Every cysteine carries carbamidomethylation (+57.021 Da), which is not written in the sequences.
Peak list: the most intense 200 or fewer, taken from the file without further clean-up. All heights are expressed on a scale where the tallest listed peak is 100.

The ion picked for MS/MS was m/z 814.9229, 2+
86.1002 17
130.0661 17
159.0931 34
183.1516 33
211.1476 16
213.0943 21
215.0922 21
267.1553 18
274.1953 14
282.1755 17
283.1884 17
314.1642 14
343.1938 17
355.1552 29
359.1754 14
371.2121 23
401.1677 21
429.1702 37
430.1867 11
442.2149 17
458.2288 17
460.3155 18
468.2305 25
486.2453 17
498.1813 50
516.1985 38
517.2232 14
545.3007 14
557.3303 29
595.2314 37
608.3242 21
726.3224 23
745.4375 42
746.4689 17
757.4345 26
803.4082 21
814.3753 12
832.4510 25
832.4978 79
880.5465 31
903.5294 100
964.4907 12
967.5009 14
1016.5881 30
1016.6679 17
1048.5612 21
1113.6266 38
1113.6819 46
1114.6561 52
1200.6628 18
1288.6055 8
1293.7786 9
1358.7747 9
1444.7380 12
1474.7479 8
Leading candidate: SPTDDEVTPSAVVRR (0.60)
Identified fragments: b4 (401.1677); b5-H2O (498.1813); b5 (516.1985); y10^2+ (557.3303); y10 (1113.6266); y13 (1444.7380)

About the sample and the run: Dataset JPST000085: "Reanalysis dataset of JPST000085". Sample species: Homo sapiens. Recorded for this sample: strain: 585A1 induced pluripotent stem cell line; material: cells. Protein digestion was performed with trypsin. Mass spectrometer used: TripleTOF 5600.